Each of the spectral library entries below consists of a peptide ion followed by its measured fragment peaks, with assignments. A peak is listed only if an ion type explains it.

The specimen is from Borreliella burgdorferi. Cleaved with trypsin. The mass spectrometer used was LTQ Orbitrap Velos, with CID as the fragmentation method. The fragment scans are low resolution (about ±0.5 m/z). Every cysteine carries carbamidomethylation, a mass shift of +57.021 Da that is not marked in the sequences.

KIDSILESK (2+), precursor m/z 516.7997
```
216.15:4 = y2-H2O
225.19:3 = b2-NH3
234.16:26 = y2
242.22:3 = b2
345.20:4 = y3-H2O
357.32:6 = b3
363.31:2 = y3
476.32:7 = y4
508.20:100 = precursor-H2O^2
557.35:3 = b5
670.47:3 = b6
676.41:16 = y6
677.38:4 = y6+i
771.49:3 = a7
781.44:7 = b7-H2O
791.43:51 = y7
792.45:16 = y7+i
799.44:44 = b7
800.46:15 = b7+i
904.51:53 = y8
905.51:23 = y8+i
```
Match confidence: near certain, 99%

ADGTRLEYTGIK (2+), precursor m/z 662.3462
```
560.46:4 = y10-H2O^2
569.49:100 = y10^2
581.38:4 = y5
582.44:1 = y5+i
743.46:3 = b7
744.43:1 = b7+i
906.47:2 = b8
1064.52:7 = b10
1065.52:3 = b10+i
1177.57:9 = b11
1178.60:5 = b11+i
```
Match confidence: near certain, 99%

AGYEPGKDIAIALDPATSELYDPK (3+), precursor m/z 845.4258
```
359.30:8 = y3
421.28:8 = b4
522.18:4 = y4
558.44:11 = b11^2
560.91:23 = y10^2
593.73:21 = b12^2
650.27:13 = b13^2
707.80:33 = b14^2
792.10:6 = b16^2
950.71:9 = b19^2
1002.42:6 = b10
1006.90:9 = b20^2
1088.79:100 = b21^2
1115.51:11 = b11
1116.59:5 = b11+i
1120.55:44 = y10
1121.55:19 = y10+i
1146.22:63 = b22^2
1186.65:7 = b12
1235.53:23 = y11
1236.59:12 = y11+i
1348.56:5 = y12
1414.67:13 = b14
1415.69:8 = b14+i
```
Match confidence: near certain, 99%